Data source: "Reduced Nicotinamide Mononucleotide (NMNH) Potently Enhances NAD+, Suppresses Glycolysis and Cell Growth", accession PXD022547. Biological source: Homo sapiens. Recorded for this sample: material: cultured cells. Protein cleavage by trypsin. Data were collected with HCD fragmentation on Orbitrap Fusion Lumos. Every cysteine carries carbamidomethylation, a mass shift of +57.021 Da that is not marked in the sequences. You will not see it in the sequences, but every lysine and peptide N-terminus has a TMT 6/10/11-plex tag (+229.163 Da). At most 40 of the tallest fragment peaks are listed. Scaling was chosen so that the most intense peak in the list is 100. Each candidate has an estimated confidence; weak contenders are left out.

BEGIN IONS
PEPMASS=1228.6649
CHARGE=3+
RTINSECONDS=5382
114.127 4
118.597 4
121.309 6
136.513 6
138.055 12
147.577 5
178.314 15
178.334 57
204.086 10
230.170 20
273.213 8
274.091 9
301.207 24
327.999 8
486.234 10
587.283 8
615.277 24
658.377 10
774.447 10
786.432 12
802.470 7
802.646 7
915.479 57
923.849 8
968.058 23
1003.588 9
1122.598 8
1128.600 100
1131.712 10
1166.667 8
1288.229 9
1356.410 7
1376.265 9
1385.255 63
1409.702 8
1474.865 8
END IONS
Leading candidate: APPYQEPPWGGPATAPYSLETLKGGTILGTR - highly likely
PTMs: only the fixed ones | Elemental formula: C164[13C]8H265N39[15N]2O48 | Calculated monoisotopic mass: 3682.9765 Da | Error: -1.0 ppm | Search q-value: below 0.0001 | Organism: Homo sapiens | Neutral mass: 3682.973 Da | Order not fixed by the main ion series: P2-Y4, W9-G10, P12-T14, P16-L19, E20-L22, G24-R31
Fragment assignments:
230.170	tag ion
273.213	a1
301.207	b1
486.234	PPYQ internal
615.277	PPYQE internal
658.377	b4
774.447	y8
786.432	b5
915.479	b6
968.058	y16^2+
1003.588	y17^2+
1128.600	y30^3+
1131.712	y9
1166.667	y21^2+
1288.229	y23^2+
1376.265	y25-H2O^2+
1385.255	y25^2+
1409.702	b11
1474.865	y12